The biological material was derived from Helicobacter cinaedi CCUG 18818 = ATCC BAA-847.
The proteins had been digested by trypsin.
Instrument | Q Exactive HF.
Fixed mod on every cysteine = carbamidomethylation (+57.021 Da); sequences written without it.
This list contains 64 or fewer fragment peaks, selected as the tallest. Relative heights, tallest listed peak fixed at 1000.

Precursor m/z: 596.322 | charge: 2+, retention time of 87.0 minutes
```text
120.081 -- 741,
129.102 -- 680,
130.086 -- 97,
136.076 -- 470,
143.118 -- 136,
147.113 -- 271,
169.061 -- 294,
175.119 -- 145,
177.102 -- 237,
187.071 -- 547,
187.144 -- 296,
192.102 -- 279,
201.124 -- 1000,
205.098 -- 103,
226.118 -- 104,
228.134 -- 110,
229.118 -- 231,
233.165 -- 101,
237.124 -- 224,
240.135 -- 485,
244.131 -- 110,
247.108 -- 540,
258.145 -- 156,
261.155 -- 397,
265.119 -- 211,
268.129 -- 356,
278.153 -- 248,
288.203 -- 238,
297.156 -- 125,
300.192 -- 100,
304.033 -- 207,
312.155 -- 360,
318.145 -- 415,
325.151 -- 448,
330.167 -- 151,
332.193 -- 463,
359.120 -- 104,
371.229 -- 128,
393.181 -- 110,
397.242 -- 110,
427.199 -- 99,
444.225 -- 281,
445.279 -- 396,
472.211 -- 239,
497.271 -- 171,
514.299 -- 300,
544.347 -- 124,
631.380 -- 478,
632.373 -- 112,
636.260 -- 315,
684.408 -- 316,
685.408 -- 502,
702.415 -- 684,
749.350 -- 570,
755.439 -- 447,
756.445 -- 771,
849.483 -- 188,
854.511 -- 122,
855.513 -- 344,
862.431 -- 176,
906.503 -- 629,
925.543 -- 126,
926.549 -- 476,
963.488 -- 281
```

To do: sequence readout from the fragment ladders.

The precursor m/z of 596.322 at charge 2+ translates to a neutral mass of 1190.629 Da.

y-ion series, C-terminus onward, starting at 19.018 (water plus a proton):
y1 147.113: +128.095 = K
y2 261.155: +114.042 = N
y3 332.193: +71.038 = A
y4 445.279: +113.086 = L/I
y5 544.347: +99.068 = V
y6 631.380: +87.033 = S
y7 702.415: +71.035 = A
y8 849.483: +147.068 = F
y9 906.503: +57.020 = G
MH+ exceeds the last y ion by 285.13, corresponding to a gap, perhaps E + R, or V + W

Reading, N- to C-terminus: [285.13]GFASVLANK (unresolved stretches are given as masses). L is written for L/I.

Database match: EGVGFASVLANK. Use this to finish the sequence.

Gap 285.13 -> EGV (285.132)
Its calculated mass is 1190.630 Da, and the precursor gives 1190.629.

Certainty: 99%
Peak annotations: {"120.08": "imm F", "129.10": "y1-H2O", "130.09": "y1-NH3", "147.11": "y1", "169.06": "b2-H2O", "187.07": "b2", "244.13": "y2-NH3", "258.15": "a3", "261.16": "y2", "268.13": "b3-H2O", "300.19": "int SVL", "325.15": "b4-H2O", "332.19": "y3", "371.23": "int ASVL", "445.28": "y4", "544.35": "y5", "631.38": "y6", "684.41": "y7-H2O", "702.42": "y7", "849.48": "y8", "906.50": "y9"}
Apparently also in the isolation window: YTAVAGIPELR/2 at m/z 595.33, with y1 175.12, b2 265.12, y2 288.20, y4 514.30, y7 755.44, y8 854.51, y9 925.54